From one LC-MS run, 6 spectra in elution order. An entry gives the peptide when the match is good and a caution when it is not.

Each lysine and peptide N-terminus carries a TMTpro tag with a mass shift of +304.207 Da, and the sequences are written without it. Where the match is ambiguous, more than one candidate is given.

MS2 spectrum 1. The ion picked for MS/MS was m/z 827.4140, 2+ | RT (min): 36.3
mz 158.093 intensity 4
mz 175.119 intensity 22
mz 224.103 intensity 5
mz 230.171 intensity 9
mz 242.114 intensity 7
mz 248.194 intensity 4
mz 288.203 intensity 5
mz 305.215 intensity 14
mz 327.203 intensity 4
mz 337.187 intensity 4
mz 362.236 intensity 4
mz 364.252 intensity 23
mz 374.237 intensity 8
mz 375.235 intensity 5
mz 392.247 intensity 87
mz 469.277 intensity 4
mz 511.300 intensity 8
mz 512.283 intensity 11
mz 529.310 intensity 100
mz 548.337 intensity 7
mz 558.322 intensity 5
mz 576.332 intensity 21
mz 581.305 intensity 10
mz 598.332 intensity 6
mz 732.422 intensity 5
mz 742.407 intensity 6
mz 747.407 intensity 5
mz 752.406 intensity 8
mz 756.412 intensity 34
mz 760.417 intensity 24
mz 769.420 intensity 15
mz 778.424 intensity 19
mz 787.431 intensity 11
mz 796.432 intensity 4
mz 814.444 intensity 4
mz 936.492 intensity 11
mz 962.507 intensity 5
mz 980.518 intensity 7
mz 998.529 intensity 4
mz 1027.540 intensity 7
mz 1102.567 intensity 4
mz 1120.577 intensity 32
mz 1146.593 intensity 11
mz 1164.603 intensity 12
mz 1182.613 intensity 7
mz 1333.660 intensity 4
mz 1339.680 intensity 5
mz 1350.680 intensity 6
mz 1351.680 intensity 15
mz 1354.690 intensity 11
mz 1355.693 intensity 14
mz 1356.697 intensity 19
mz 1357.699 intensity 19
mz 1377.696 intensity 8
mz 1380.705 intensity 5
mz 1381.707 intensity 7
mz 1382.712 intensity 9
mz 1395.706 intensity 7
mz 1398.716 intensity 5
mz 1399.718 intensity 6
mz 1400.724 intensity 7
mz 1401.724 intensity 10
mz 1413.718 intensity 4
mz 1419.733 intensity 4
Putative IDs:
#1 SPSPSPTS[+79.9663]PGSLR - very high
Species: Mus musculus; Precursor neutral mass: 1652.813 Da
Explained peaks:
mz 158.093 intensity 4 <y1-NH3>
mz 175.119 intensity 22 <y1>
mz 224.103 intensity 5 <int(PGS-H2O)>
mz 230.171 intensity 9 <?>
mz 242.114 intensity 7 <int(PGS)>
mz 248.194 intensity 4 <?>
mz 288.203 intensity 5 <y2>
mz 305.215 intensity 14 <intact tag>
mz 327.203 intensity 4 <?>
mz 337.187 intensity 4 <?>
mz 362.236 intensity 4 <?>
mz 364.252 intensity 23 <a1>
mz 374.237 intensity 8 <?>
mz 375.235 intensity 5 <y3>
mz 392.247 intensity 87 <b1>
mz 469.277 intensity 4 <?>
mz 511.300 intensity 8 <y5-H2O>
mz 512.283 intensity 11 <y5-NH3>
mz 529.310 intensity 100 <y5>
mz 548.337 intensity 7 <a3>
mz 558.322 intensity 5 <b3-H2O>
mz 576.332 intensity 21 <b3>
mz 581.305 intensity 10 <?>
mz 598.332 intensity 6 <y6-H3PO4>
mz 732.422 intensity 5 <a5>
mz 742.407 intensity 6 <b5-H2O>
mz 747.407 intensity 5 <?>
mz 752.406 intensity 8 <?>
mz 756.412 intensity 34 <?>
mz 760.417 intensity 24 <b5>
mz 769.420 intensity 15 <?>
mz 778.424 intensity 19 <precursor-H3PO4++>
mz 787.431 intensity 11 <?>
mz 796.432 intensity 4 <y8-H3PO4>
mz 814.444 intensity 4 <?>
mz 936.492 intensity 11 <?>
mz 962.507 intensity 5 <?>
mz 980.518 intensity 7 <y10-H3PO4>
mz 998.529 intensity 4 <?>
mz 1027.540 intensity 7 <b8-H3PO4>
mz 1102.567 intensity 4 <?>
mz 1120.577 intensity 32 <?>
mz 1146.593 intensity 11 <?>
mz 1164.603 intensity 12 <y12-H3PO4>
mz 1182.613 intensity 7 <?>
mz 1333.660 intensity 4 <?>
mz 1339.680 intensity 5 <?>
mz 1350.680 intensity 6 <?>
mz 1351.680 intensity 15 <?>
mz 1354.690 intensity 11 <?>
mz 1355.693 intensity 14 <?>
mz 1356.697 intensity 19 <?>
mz 1357.699 intensity 19 <?>
mz 1377.696 intensity 8 <?>
mz 1380.705 intensity 5 <?>
mz 1381.707 intensity 7 <?>
mz 1382.712 intensity 9 <?>
mz 1395.706 intensity 7 <?>
mz 1398.716 intensity 5 <?>
mz 1399.718 intensity 6 <?>
mz 1400.724 intensity 7 <?>
mz 1401.724 intensity 10 <?>
mz 1413.718 intensity 4 <?>
mz 1419.733 intensity 4 <?>

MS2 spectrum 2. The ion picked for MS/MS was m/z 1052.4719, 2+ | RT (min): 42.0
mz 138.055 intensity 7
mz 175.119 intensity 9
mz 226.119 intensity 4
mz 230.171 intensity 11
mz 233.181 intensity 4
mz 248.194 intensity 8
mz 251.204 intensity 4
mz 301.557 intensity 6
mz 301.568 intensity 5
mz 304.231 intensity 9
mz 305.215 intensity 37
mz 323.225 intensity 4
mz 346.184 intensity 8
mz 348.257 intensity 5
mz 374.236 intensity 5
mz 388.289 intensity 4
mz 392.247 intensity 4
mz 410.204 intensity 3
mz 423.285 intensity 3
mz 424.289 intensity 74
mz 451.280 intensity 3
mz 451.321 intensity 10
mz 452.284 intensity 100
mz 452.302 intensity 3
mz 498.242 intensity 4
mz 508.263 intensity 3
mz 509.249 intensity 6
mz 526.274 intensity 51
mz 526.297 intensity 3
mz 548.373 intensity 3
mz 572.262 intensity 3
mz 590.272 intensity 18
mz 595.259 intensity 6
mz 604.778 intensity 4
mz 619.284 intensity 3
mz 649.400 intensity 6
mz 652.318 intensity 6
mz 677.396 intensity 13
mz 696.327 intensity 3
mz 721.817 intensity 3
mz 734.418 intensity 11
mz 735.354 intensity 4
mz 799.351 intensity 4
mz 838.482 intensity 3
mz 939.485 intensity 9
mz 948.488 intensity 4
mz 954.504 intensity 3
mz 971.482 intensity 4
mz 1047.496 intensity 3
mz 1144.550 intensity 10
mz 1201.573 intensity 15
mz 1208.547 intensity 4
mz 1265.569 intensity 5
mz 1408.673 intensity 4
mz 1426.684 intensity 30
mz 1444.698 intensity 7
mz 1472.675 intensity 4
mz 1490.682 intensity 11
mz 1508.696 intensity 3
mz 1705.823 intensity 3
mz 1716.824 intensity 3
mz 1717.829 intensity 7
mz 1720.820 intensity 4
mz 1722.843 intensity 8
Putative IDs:
#1 FPQGPPSQM[+15.9949]GS[+79.9663]PM[+15.9949]GNR - moderate
#2 FPQGPPS[+79.9663]QM[+15.9949]GSPM[+15.9949]GNR - very low
The site of the modification is ambiguous.
Species: Mus musculus; Precursor neutral mass: 2102.929 Da
Explained peaks under the best match:
mz 138.055 intensity 7 <?>
mz 175.119 intensity 9 <y1>
mz 226.119 intensity 4 <?>
mz 230.171 intensity 11 <?>
mz 233.181 intensity 4 <?>
mz 248.194 intensity 8 <?>
mz 251.204 intensity 4 <?>
mz 301.557 intensity 6 <?>
mz 301.568 intensity 5 <?>
mz 304.231 intensity 9 <?>
mz 305.215 intensity 37 <intact tag>
mz 323.225 intensity 4 <?>
mz 346.184 intensity 8 <y3>
mz 348.257 intensity 5 <?>
mz 374.236 intensity 5 <?>
mz 388.289 intensity 4 <?>
mz 392.247 intensity 4 <?>
mz 410.204 intensity 3 <int(PPSQ)>
mz 423.285 intensity 3 <?>
mz 424.289 intensity 74 <a1>
mz 451.280 intensity 3 <?>
mz 451.321 intensity 10 <?>
mz 452.284 intensity 100 <b1>
mz 452.302 intensity 3 <?>
mz 498.242 intensity 4 <?>
mz 508.263 intensity 3 <?>
mz 509.249 intensity 6 <?>
mz 526.274 intensity 51 <y5-CH4SO>
mz 526.297 intensity 3 <?>
mz 548.373 intensity 3 <?>
mz 572.262 intensity 3 <?>
mz 590.272 intensity 18 <y5>
mz 595.259 intensity 6 <?>
mz 604.778 intensity 4 <?>
mz 619.284 intensity 3 <?>
mz 649.400 intensity 6 <a3>
mz 652.318 intensity 6 <?>
mz 677.396 intensity 13 <b3>
mz 696.327 intensity 3 <?>
mz 721.817 intensity 3 <?>
mz 734.418 intensity 11 <b4>
mz 735.354 intensity 4 <?>
mz 799.351 intensity 4 <?>
mz 838.482 intensity 3 <?>
mz 939.485 intensity 9 <?>
mz 948.488 intensity 4 <?>
mz 954.504 intensity 3 <?>
mz 971.482 intensity 4 <?>
mz 1047.496 intensity 3 <?>
mz 1144.550 intensity 10 <?>
mz 1201.573 intensity 15 <?>
mz 1208.547 intensity 4 <?>
mz 1265.569 intensity 5 <?>
mz 1408.673 intensity 4 <?>
mz 1426.684 intensity 30 <?>
mz 1444.698 intensity 7 <?>
mz 1472.675 intensity 4 <?>
mz 1490.682 intensity 11 <?>
mz 1508.696 intensity 3 <?>
mz 1705.823 intensity 3 <?>
mz 1716.824 intensity 3 <?>
mz 1717.829 intensity 7 <?>
mz 1720.820 intensity 4 <?>
mz 1722.843 intensity 8 <?>

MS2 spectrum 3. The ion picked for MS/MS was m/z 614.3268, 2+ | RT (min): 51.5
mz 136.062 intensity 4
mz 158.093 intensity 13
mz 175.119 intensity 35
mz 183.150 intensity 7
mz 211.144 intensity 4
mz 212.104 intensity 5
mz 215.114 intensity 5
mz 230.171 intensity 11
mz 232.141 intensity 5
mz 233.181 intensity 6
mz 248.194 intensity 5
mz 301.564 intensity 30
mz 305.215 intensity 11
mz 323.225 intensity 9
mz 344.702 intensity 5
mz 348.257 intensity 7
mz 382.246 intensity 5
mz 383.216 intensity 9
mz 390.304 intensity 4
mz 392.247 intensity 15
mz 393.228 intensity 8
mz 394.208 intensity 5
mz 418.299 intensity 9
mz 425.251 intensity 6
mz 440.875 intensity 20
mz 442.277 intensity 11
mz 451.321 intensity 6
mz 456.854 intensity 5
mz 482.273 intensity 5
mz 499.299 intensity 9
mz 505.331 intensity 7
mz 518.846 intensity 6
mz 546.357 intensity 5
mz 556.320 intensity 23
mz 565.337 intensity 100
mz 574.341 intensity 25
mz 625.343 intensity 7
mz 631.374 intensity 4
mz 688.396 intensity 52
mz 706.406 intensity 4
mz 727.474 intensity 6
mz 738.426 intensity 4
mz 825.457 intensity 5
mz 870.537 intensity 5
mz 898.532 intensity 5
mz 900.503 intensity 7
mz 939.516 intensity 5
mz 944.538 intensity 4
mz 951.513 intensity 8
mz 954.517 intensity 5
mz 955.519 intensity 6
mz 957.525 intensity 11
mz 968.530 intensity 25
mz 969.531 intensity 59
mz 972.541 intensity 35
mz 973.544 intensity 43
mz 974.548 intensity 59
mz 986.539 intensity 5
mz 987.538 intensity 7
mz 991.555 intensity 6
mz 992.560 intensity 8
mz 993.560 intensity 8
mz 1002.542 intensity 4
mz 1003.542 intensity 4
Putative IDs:
#1 SLS[+79.9663]GGPLGR - very high
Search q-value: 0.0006; Species: Mus musculus; Precursor neutral mass: 1226.639 Da
Explained peaks:
mz 136.062 intensity 4 <?>
mz 158.093 intensity 13 <y1-NH3>
mz 175.119 intensity 35 <y1>
mz 183.150 intensity 7 <?>
mz 211.144 intensity 4 <?>
mz 212.104 intensity 5 <int(GGP)>
mz 215.114 intensity 5 <y2-NH3>
mz 230.171 intensity 11 <?>
mz 232.141 intensity 5 <y2>
mz 233.181 intensity 6 <?>
mz 248.194 intensity 5 <?>
mz 301.564 intensity 30 <?>
mz 305.215 intensity 11 <intact tag>
mz 323.225 intensity 9 <?>
mz 344.702 intensity 5 <?>
mz 348.257 intensity 7 <?>
mz 382.246 intensity 5 <?>
mz 383.216 intensity 9 <?>
mz 390.304 intensity 4 <?>
mz 392.247 intensity 15 <b1>
mz 393.228 intensity 8 <?>
mz 394.208 intensity 5 <?>
mz 418.299 intensity 9 <?>
mz 425.251 intensity 6 <y4-NH3>
mz 440.875 intensity 20 <?>
mz 442.277 intensity 11 <y4>
mz 451.321 intensity 6 <?>
mz 456.854 intensity 5 <?>
mz 482.273 intensity 5 <y5-NH3>
mz 499.299 intensity 9 <y5>
mz 505.331 intensity 7 <b2>
mz 518.846 intensity 6 <?>
mz 546.357 intensity 5 <?>
mz 556.320 intensity 23 <y6>
mz 565.337 intensity 100 <precursor-H3PO4++>
mz 574.341 intensity 25 <?>
mz 625.343 intensity 7 <y7-H3PO4>
mz 631.374 intensity 4 <b4-H3PO4>
mz 688.396 intensity 52 <b5-H3PO4>
mz 706.406 intensity 4 <?>
mz 727.474 intensity 6 <?>
mz 738.426 intensity 4 <y8-H3PO4>
mz 825.457 intensity 5 <?>
mz 870.537 intensity 5 <?>
mz 898.532 intensity 5 <b7-H3PO4>
mz 900.503 intensity 7 <?>
mz 939.516 intensity 5 <?>
mz 944.538 intensity 4 <?>
mz 951.513 intensity 8 <?>
mz 954.517 intensity 5 <?>
mz 955.519 intensity 6 <?>
mz 957.525 intensity 11 <?>
mz 968.530 intensity 25 <?>
mz 969.531 intensity 59 <?>
mz 972.541 intensity 35 <?>
mz 973.544 intensity 43 <?>
mz 974.548 intensity 59 <?>
mz 986.539 intensity 5 <?>
mz 987.538 intensity 7 <?>
mz 991.555 intensity 6 <?>
mz 992.560 intensity 8 <?>
mz 993.560 intensity 8 <?>
mz 1002.542 intensity 4 <?>
mz 1003.542 intensity 4 <?>

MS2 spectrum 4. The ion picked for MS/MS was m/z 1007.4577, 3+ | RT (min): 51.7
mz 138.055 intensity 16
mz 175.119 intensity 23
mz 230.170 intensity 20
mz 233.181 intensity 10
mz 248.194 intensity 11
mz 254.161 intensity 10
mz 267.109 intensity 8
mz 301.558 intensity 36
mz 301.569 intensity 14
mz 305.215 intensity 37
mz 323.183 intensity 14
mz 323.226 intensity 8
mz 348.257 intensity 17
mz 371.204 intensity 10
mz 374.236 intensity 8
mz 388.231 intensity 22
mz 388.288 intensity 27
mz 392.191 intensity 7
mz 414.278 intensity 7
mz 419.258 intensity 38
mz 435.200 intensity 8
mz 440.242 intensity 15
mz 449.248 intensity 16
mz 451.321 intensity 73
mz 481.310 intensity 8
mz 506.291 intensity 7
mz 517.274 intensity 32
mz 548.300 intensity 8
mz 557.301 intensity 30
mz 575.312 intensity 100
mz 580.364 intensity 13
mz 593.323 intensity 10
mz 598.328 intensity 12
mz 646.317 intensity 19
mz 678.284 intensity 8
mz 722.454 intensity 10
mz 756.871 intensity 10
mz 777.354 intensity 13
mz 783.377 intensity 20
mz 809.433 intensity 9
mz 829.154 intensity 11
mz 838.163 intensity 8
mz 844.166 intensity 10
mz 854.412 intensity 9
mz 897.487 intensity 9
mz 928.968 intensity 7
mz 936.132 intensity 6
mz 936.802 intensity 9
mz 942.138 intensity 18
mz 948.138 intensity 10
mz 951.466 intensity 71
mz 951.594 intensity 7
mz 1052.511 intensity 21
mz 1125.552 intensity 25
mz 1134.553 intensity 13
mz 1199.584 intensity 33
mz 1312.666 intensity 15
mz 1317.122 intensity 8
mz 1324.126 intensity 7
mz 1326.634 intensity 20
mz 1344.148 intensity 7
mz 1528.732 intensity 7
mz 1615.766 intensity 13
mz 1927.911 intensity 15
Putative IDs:
#1 NSS[+79.9663]PRS[+79.9663]PTNSSEIFTPAHEENVR - high
Species: Mus musculus; Precursor neutral mass: 3019.351 Da
Explained peaks:
mz 138.055 intensity 16 <?>
mz 175.119 intensity 23 <y1>
mz 230.170 intensity 20 <?>
mz 233.181 intensity 10 <?>
mz 248.194 intensity 11 <?>
mz 254.161 intensity 10 <int(PR)>
mz 267.109 intensity 8 <int(HE)>
mz 301.558 intensity 36 <?>
mz 301.569 intensity 14 <?>
mz 305.215 intensity 37 <intact tag>
mz 323.183 intensity 14 <?>
mz 323.226 intensity 8 <?>
mz 348.257 intensity 17 <?>
mz 371.204 intensity 10 <y3-NH3>
mz 374.236 intensity 8 <?>
mz 388.231 intensity 22 <y3>
mz 388.288 intensity 27 <?>
mz 392.191 intensity 7 <y6++>
mz 414.278 intensity 7 <?>
mz 419.258 intensity 38 <b1>
mz 435.200 intensity 8 <int(PAHE)>
mz 440.242 intensity 15 <?>
mz 449.248 intensity 16 <?>
mz 451.321 intensity 73 <?>
mz 481.310 intensity 8 <?>
mz 506.291 intensity 7 <b2>
mz 517.274 intensity 32 <y4>
mz 548.300 intensity 8 <?>
mz 557.301 intensity 30 <?>
mz 575.312 intensity 100 <b3-H3PO4>
mz 580.364 intensity 13 <?>
mz 593.323 intensity 10 <?>
mz 598.328 intensity 12 <?>
mz 646.317 intensity 19 <y5>
mz 678.284 intensity 8 <int(PAHEEN)>
mz 722.454 intensity 10 <?>
mz 756.871 intensity 10 <?>
mz 777.354 intensity 13 <?>
mz 783.377 intensity 20 <y6>
mz 809.433 intensity 9 <?>
mz 829.154 intensity 11 <?>
mz 838.163 intensity 8 <?>
mz 844.166 intensity 10 <?>
mz 854.412 intensity 9 <y7>
mz 897.487 intensity 9 <?>
mz 928.968 intensity 7 <?>
mz 936.132 intensity 6 <?>
mz 936.802 intensity 9 <?>
mz 942.138 intensity 18 <?>
mz 948.138 intensity 10 <?>
mz 951.466 intensity 71 <y8>
mz 951.594 intensity 7 <?>
mz 1052.511 intensity 21 <y9>
mz 1125.552 intensity 25 <y20-H3PO4++>
mz 1134.553 intensity 13 <?>
mz 1199.584 intensity 33 <y10>
mz 1312.666 intensity 15 <y11>
mz 1317.122 intensity 8 <?>
mz 1324.126 intensity 7 <?>
mz 1326.634 intensity 20 <?>
mz 1344.148 intensity 7 <?>
mz 1528.732 intensity 7 <y13>
mz 1615.766 intensity 13 <y14>
mz 1927.911 intensity 15 <y17>

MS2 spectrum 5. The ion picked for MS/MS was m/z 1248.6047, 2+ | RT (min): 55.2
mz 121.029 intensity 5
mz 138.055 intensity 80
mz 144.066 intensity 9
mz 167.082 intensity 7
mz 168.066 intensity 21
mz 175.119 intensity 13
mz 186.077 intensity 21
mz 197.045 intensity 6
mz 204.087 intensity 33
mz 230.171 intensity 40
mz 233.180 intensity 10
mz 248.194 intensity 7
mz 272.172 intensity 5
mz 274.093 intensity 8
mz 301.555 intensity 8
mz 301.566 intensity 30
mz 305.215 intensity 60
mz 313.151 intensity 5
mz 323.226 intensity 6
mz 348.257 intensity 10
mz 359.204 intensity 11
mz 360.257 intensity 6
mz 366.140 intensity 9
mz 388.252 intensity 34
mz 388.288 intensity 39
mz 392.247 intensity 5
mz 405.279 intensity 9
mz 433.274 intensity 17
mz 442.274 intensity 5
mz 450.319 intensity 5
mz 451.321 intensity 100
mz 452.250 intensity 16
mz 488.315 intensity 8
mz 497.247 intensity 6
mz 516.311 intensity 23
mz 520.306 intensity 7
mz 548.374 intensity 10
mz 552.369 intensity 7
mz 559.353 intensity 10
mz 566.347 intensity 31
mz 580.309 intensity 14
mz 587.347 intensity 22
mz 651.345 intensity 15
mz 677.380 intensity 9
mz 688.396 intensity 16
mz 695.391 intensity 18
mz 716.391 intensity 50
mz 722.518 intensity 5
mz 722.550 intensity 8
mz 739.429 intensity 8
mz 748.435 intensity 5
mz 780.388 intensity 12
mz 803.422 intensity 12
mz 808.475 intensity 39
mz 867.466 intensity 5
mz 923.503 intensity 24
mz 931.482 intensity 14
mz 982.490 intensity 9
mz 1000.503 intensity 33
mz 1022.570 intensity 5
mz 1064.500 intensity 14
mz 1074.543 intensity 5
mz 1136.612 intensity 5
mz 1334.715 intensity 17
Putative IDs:
#1 M[+15.9949]QAESQS[+79.9663]PTNVDLEDK - low
#2 M[+15.9949]QAES[+79.9663]QSPTNVDLEDK - very low
The site of the modification is ambiguous.
Species: Mus musculus; Precursor neutral mass: 2495.195 Da
Explained peaks under the best match:
mz 121.029 intensity 5 <?>
mz 138.055 intensity 80 <?>
mz 144.066 intensity 9 <?>
mz 167.082 intensity 7 <?>
mz 168.066 intensity 21 <?>
mz 175.119 intensity 13 <?>
mz 186.077 intensity 21 <?>
mz 197.045 intensity 6 <?>
mz 204.087 intensity 33 <?>
mz 230.171 intensity 40 <?>
mz 233.180 intensity 10 <?>
mz 248.194 intensity 7 <?>
mz 272.172 intensity 5 <?>
mz 274.093 intensity 8 <?>
mz 301.555 intensity 8 <?>
mz 301.566 intensity 30 <?>
mz 305.215 intensity 60 <intact tag>
mz 313.151 intensity 5 <int(PTN)>
mz 323.226 intensity 6 <?>
mz 348.257 intensity 10 <?>
mz 359.204 intensity 11 <?>
mz 360.257 intensity 6 <?>
mz 366.140 intensity 9 <?>
mz 388.252 intensity 34 <?>
mz 388.288 intensity 39 <?>
mz 392.247 intensity 5 <?>
mz 405.279 intensity 9 <?>
mz 433.274 intensity 17 <?>
mz 442.274 intensity 5 <?>
mz 450.319 intensity 5 <?>
mz 451.321 intensity 100 <y1>
mz 452.250 intensity 16 <b1>
mz 488.315 intensity 8 <?>
mz 497.247 intensity 6 <?>
mz 516.311 intensity 23 <b2-CH4SO>
mz 520.306 intensity 7 <?>
mz 548.374 intensity 10 <?>
mz 552.369 intensity 7 <?>
mz 559.353 intensity 10 <?>
mz 566.347 intensity 31 <y2>
mz 580.309 intensity 14 <b2>
mz 587.347 intensity 22 <b3-CH4SO>
mz 651.345 intensity 15 <b3>
mz 677.380 intensity 9 <y3-H2O>
mz 688.396 intensity 16 <?>
mz 695.391 intensity 18 <y3>
mz 716.391 intensity 50 <b4-CH4SO>
mz 722.518 intensity 5 <?>
mz 722.550 intensity 8 <?>
mz 739.429 intensity 8 <?>
mz 748.435 intensity 5 <?>
mz 780.388 intensity 12 <b4>
mz 803.422 intensity 12 <b5-CH4SO>
mz 808.475 intensity 39 <y4>
mz 867.466 intensity 5 <?>
mz 923.503 intensity 24 <y5>
mz 931.482 intensity 14 <b6-CH4SO>
mz 982.490 intensity 9 <?>
mz 1000.503 intensity 33 <?>
mz 1022.570 intensity 5 <y6>
mz 1064.500 intensity 14 <b7-H3PO4>
mz 1074.543 intensity 5 <?>
mz 1136.612 intensity 5 <y7>
mz 1334.715 intensity 17 <y9>

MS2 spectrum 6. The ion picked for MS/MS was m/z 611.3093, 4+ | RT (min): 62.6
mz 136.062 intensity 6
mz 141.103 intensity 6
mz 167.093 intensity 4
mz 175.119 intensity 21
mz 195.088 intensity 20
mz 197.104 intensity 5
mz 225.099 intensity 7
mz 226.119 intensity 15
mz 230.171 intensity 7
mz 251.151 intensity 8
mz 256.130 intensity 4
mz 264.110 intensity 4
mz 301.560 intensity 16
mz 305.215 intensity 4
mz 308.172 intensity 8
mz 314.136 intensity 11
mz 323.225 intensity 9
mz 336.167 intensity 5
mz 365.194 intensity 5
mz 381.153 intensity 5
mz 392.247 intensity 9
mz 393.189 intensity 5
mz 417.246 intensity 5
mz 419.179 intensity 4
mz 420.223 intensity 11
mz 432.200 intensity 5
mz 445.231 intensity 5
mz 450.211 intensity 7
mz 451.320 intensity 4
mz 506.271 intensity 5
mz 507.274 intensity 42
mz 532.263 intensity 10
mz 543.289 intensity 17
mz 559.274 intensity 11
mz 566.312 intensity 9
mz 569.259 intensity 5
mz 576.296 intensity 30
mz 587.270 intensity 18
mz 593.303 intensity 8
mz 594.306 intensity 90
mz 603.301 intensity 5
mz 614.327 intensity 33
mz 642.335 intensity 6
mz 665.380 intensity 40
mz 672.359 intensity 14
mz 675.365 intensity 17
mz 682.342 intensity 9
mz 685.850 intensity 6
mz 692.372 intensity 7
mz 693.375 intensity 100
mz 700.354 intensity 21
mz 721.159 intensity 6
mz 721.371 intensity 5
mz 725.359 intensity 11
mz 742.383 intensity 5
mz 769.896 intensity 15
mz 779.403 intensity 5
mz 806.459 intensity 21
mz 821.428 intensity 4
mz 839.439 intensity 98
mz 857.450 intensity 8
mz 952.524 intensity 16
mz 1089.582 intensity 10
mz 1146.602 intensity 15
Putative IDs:
#1 SDSVLPASHGHLPQAGS[+79.9663]LER - very high
Species: Mus musculus; Precursor neutral mass: 2441.208 Da
Explained peaks:
mz 136.062 intensity 6 <?>
mz 141.103 intensity 6 <?>
mz 167.093 intensity 4 <int(HG-CO)>
mz 175.119 intensity 21 <y1>
mz 195.088 intensity 20 <int(HG)>
mz 197.104 intensity 5 <int(SH-CO)>
mz 225.099 intensity 7 <int(SH)>
mz 226.119 intensity 15 <int(PQ)>
mz 230.171 intensity 7 <?>
mz 251.151 intensity 8 <int(HL)>
mz 256.130 intensity 4 <int(PAS)>
mz 264.110 intensity 4 <?>
mz 301.560 intensity 16 <?>
mz 305.215 intensity 4 <intact tag>
mz 308.172 intensity 8 <int(GHL)>
mz 314.136 intensity 11 <?>
mz 323.225 intensity 9 <?>
mz 336.167 intensity 5 <?>
mz 365.194 intensity 5 <?>
mz 381.153 intensity 5 <?>
mz 392.247 intensity 9 <b1>
mz 393.189 intensity 5 <int(PASH)>
mz 417.246 intensity 5 <y3>
mz 419.179 intensity 4 <int(SHGH)>
mz 420.223 intensity 11 <y8-H3PO4++>
mz 432.200 intensity 5 <?>
mz 445.231 intensity 5 <int(HGHL)>
mz 450.211 intensity 7 <int(PASHG)>
mz 451.320 intensity 4 <?>
mz 506.271 intensity 5 <?>
mz 507.274 intensity 42 <b2>
mz 532.263 intensity 10 <?>
mz 543.289 intensity 17 <y5-H3PO4>
mz 559.274 intensity 11 <?>
mz 566.312 intensity 9 <a3>
mz 569.259 intensity 5 <?>
mz 576.296 intensity 30 <b3-H2O>
mz 587.270 intensity 18 <int(PASHGH)>
mz 593.303 intensity 8 <?>
mz 594.306 intensity 90 <b3>
mz 603.301 intensity 5 <?>
mz 614.327 intensity 33 <y6-H3PO4>
mz 642.335 intensity 6 <y12-H3PO4++>
mz 665.380 intensity 40 <a4>
mz 672.359 intensity 14 <?>
mz 675.365 intensity 17 <b4-H2O>
mz 682.342 intensity 9 <?>
mz 685.850 intensity 6 <y13-H3PO4++>
mz 692.372 intensity 7 <?>
mz 693.375 intensity 100 <b4>
mz 700.354 intensity 21 <?>
mz 721.159 intensity 6 <?>
mz 721.371 intensity 5 <y14-H3PO4++>
mz 725.359 intensity 11 <?>
mz 742.383 intensity 5 <y7-H3PO4>
mz 769.896 intensity 15 <y15-H3PO4++>
mz 779.403 intensity 5 <?>
mz 806.459 intensity 21 <b5>
mz 821.428 intensity 4 <?>
mz 839.439 intensity 98 <y8-H3PO4>
mz 857.450 intensity 8 <b14-NH3++>
mz 952.524 intensity 16 <y9-H3PO4>
mz 1089.582 intensity 10 <y10-H3PO4>
mz 1146.602 intensity 15 <y11-H3PO4>

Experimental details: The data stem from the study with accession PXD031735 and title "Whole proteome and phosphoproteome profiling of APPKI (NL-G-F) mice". Sample origin: Mus musculus. Conditions of this sample: material: brain. Proteins were digested with trypsin. Measured on Q Exactive HF (HCD).